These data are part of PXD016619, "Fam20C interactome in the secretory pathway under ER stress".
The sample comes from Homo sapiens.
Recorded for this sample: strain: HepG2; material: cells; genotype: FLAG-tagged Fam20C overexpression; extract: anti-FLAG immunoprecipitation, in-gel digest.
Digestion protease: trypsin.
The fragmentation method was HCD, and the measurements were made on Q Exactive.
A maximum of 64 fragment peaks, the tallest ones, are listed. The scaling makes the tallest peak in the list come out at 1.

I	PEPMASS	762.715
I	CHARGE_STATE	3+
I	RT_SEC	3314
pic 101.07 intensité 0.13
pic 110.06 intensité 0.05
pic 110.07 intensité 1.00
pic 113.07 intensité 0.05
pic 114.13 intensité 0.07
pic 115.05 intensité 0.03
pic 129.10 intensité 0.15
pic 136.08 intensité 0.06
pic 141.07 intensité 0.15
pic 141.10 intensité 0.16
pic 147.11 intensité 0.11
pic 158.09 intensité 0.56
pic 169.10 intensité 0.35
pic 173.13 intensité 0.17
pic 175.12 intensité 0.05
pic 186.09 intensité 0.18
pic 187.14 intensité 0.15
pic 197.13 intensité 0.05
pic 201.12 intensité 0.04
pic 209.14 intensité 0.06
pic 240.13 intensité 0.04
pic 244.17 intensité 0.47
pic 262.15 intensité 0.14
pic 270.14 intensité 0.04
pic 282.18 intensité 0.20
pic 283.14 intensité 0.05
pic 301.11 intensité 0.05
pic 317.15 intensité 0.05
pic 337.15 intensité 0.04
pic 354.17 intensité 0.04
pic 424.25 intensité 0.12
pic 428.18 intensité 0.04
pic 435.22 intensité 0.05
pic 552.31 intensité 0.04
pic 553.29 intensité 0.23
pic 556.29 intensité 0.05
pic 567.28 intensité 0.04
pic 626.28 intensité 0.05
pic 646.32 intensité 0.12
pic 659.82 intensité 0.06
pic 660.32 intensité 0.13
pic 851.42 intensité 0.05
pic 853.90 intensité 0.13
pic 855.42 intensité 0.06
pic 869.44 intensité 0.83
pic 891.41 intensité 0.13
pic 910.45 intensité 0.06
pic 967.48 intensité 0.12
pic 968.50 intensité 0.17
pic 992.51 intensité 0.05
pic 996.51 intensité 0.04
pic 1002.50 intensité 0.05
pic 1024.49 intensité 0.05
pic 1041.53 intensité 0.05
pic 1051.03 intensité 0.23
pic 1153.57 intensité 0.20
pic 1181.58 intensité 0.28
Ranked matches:
- NAPALISEYSLHVPSDQPTPK + a sodium ion in place of a proton (+21.982 Da) (site open) | 90%
From protein: Inositol 1,4,5-trisphosphate receptor-interacting protein (ITPRIP, Q8IWB1)
Location: 526-546
Protein's organism: Homo sapiens
Peak assignments: 101.07 -> imm Q | 110.07 -> imm H | 129.10 -> y1-H2O | 136.08 -> imm Y | 141.10 -> internal AP-CO | 147.11 -> y1 | 158.09 -> a2 | 169.10 -> internal AP | 173.13 -> internal IS-CO | 186.09 -> b2 | 197.13 -> internal VP | 201.12 -> internal IS | 240.13 -> internal APA | 244.17 -> y2 | 282.18 -> internal PAL | 283.14 -> b3 | 337.15 -> b4-NH3 | 354.17 -> b4 | 424.25 -> y4-H2O | 428.18 -> internal PSDQ | 435.22 -> y8^2 | 552.31 -> y5-H2O | 553.29 -> y10^2 | 626.28 -> internal PSDQPT | 659.82 -> b12^2 | 851.42 -> y8-H2O | 853.90 -> y15^2 | 869.44 -> y8 | 910.45 -> y16^2 | 968.50 -> y9 | 1002.50 -> y18^2 | 1051.03 -> y19^2 | 1181.58 -> b11